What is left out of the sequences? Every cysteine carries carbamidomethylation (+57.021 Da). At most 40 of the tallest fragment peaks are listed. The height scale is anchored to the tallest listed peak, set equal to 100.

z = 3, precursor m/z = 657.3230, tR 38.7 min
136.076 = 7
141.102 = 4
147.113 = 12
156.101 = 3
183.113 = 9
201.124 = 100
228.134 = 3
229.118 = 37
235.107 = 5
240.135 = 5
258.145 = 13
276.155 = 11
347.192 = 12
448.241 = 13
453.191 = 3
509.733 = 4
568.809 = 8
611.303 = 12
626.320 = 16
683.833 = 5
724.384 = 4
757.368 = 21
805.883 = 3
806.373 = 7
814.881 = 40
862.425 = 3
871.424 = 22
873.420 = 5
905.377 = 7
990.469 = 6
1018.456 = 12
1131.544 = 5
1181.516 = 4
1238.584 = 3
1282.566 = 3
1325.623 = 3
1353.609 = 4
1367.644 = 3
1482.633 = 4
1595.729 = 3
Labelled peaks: y1 +K = 147.113, y2 +E = 276.155, y3 +A = 347.192, y4 +T = 448.241, y5 +Y = 611.303, y6 +I = 724.384, y9^2 +RQQ = 568.809, y10^2 +D = 626.320, y11^2 +D = 683.833, y12^2 +F = 757.368, y13^2 +D = 814.881, y14^2 +I = 871.424, b2 +DL = 229.118, y2-H2O = 258.145, y13-H2O^2 = 805.883, y13-NH3^2 = 806.373, y14-H2O^2 = 862.425, a2 = 201.124, imm. Y = 136.076
Sequence: DLIDFDDRQQIYTAEK
P(correct): 0.99
Mods: none; Elemental formula: C86H132N22O31; Calculated monoisotopic mass: 1968.9429 Da; Error: +2.2 ppm; Share of listed intensity explained: 78%; Backbone bonds with an ion: 12 of 15; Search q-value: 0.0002; Observed mass: 1968.947 Da; Order not shown by the fragments: D1-L2, R8-Q10

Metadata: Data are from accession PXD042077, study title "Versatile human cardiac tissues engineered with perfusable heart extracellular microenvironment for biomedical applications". The sample material stems from Sus scrofa domesticus. Porcine hearts decellularized and processed to ECM hydrogel; bottom-up proteomics digestion; LC-MS/MS on Q Exactive HF. Sample details: material: decellularized heart extracellular matrix hydrogel. Digestion: trypsin. For these measurements the instrument was Q Exactive HF and fragmentation was done by HCD.